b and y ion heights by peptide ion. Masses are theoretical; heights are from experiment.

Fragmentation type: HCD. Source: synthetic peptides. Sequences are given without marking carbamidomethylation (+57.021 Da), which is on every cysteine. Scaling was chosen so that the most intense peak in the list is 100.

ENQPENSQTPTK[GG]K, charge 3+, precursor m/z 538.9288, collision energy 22
244.093; 6 "b2" / 294.179; 30 "y4(2+)" /
344.703; 14 "y5(2+)" / 372.151; 14 "b3" /
408.732; 4 "y6(2+)" / 452.248; 4 "y7(2+)" /
509.270; 5 "y8(2+)" / 587.351; 72 "y4" /
622.318; 100 "y10(2+)" / 686.347; 9 "y11(2+)" /
688.399; 27 "y5" / 927.380; 9 "b8" /
1028.428; 6 "b9"

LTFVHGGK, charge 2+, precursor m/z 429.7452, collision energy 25
147.113; 2 "y1" / 215.139; 29 "b2" /
261.156; 9 "y3" / 322.679; 17 "y6(2+)" /
362.207; 2 "b3" / 373.203; 25 "y7(2+)" /
398.215; 21 "y4" / 497.283; 21 "y5" /
598.335; 2 "b5" / 644.352; 100 "y6" /
712.378; 1 "b7" / 745.399; 57 "y7"

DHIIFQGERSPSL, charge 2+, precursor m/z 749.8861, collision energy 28
110.071; 4 "H immonium" / 253.093; 100 "b2" /
316.187; 8 "y3" / 366.177; 91 "b3" /
403.219; 3 "y4" / 479.261; 27 "b4" /
548.780; 3 "b9(2+)" / 559.320; 8 "y5" /
592.296; 4 "b10(2+)" / 626.330; 9 "b5" /
640.823; 3 "b11(2+)" / 684.339; 8 "b12(2+)" /
688.362; 3 "y6" / 692.373; 10 "y12(2+)" /
745.384; 29 "y7" / 754.388; 8 "b6" /
811.410; 3 "b7" / 873.442; 22 "y8" /
1020.511; 65 "y9" / 1096.553; 4 "b9" /
1133.595; 75 "y10" / 1183.585; 6 "b10" /
1246.679; 32 "y11"

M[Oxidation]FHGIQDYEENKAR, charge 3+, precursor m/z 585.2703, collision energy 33
175.119; 29 "y1" / 187.629; 1 "y3(2+)" /
244.651; 14 "y4(2+)" / 246.156; 26 "y2" /
295.111; 7 "b2" / 309.172; 10 "y5(2+)" /
365.671; 6 "b6(2+)" / 373.693; 9 "y6(2+)" /
374.251; 20 "y3" / 423.184; 27 "b7(2+)" /
432.170; 21 "b3" / 455.225; 58 "y7(2+)" /
488.294; 60 "y4" / 489.191; 12 "b4" /
504.716; 3 "b8(2+)" / 512.738; 7 "y8(2+)" /
576.768; 20 "y9(2+)" / 602.276; 26 "b5" /
617.337; 100 "y5" / 633.310; 5 "y10(2+)" /
661.820; 45 "y11(2+)" / 730.334; 72 "b6" /
746.379; 78 "y6" / 754.827; 1 "b12(2+)" /
803.884; 5 "y13(2+)" / 845.361; 68 "b7" /
909.442; 26 "y7" / 1008.424; 14 "b8" /
1024.469; 30 "y8" / 1137.467; 6 "b9" /
1152.528; 8 "y9" / 1265.612; 2 "y10" /
1322.634; 5 "y11"

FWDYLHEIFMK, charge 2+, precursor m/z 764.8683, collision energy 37
147.113; 78 "y1" / 278.153; 69 "y2" /
334.155; 62 "b2" / 402.707; 14 "y6(2+)" /
425.222; 51 "y3" / 449.182; 100 "b3" /
459.249; 6 "y7(2+)" / 496.219; 10 "b7(2+)" /
538.306; 45 "y4" / 540.781; 3 "y8(2+)" /
598.294; 8 "y9(2+)" / 612.245; 9 "b4" /
667.348; 49 "y5" / 691.334; 7 "y10(2+)" /
725.329; 7 "b5" / 804.407; 88 "y6" /
862.388; 20 "b6" / 917.491; 31 "y7" /
991.431; 40 "b7" / 1080.555; 20 "y8" /
1104.515; 28 "b8" / 1195.582; 47 "y9" /
1251.583; 7 "b9" / 1381.661; 5 "y10"